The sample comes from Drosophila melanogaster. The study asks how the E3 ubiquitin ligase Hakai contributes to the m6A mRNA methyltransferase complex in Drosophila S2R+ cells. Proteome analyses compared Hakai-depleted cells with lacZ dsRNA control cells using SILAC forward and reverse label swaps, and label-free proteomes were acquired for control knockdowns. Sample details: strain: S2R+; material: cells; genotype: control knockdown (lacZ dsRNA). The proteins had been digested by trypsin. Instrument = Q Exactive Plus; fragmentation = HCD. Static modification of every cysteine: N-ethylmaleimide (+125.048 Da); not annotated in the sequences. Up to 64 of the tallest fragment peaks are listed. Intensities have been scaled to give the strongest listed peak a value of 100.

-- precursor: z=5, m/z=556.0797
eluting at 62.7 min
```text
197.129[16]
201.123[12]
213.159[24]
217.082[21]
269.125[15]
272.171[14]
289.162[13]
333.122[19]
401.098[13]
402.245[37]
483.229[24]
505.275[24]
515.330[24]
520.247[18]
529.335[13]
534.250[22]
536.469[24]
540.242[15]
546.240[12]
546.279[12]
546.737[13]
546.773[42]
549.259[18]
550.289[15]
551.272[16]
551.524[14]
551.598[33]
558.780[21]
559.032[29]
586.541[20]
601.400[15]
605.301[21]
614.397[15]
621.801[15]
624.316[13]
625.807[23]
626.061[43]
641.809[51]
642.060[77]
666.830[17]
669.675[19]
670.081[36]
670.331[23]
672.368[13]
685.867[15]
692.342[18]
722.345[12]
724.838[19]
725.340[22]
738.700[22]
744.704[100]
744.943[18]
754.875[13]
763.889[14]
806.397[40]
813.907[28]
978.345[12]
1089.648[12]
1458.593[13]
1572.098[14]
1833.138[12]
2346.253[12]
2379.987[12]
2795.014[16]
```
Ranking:
1. VLM[Oxidation]GQPEHNKTDSDKAHEEVLINR [very likely]
Modified residues: oxidation on M3 | Molecular formula: C116H190N36O41S | Calculated mass: 2775.3610 Da | Intensity explained: 25% | Bonds covered: 9 of 23 | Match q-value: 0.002 | Source protein: LD45758p (MICAL-like, Q9VU34) | Residues: 881-904 | Order not fixed by the main ion series: V1-L2, G4-Q5, P6-K10, T11-A16, H17-E19, N23-R24
Fragment annotation: 289.162 (y2), 402.245 (y3), 515.330 (y4), 614.397 (y5), 505.275 (y8++), 813.907 (y14++), 744.704 (y19+++), 806.397 (y21+++), 213.159 (b2), 754.875 (y13-NH3++), 624.316 (b6-H2O), 333.122 (int(M[Oxidation]GQ))